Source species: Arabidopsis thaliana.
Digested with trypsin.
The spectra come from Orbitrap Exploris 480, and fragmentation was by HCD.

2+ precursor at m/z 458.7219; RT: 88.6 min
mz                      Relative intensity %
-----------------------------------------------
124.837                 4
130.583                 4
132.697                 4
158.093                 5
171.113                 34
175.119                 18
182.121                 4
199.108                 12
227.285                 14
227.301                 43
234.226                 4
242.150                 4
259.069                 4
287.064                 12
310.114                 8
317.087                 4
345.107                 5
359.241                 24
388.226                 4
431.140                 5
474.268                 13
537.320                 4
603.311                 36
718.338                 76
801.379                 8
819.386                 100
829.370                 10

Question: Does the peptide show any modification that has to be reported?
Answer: None.

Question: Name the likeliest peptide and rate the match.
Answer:
  PTDEDAIR | confident, 99%

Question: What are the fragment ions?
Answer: 175.119 -> y1, 359.241 -> y3, 474.268 -> y4, 603.311 -> y5, 718.338 -> y6, 819.386 -> y7, 199.108 -> b2, 158.093 -> y1-NH3, 801.379 -> y7-H2O, 171.113 -> a2, 431.140 -> int DEDA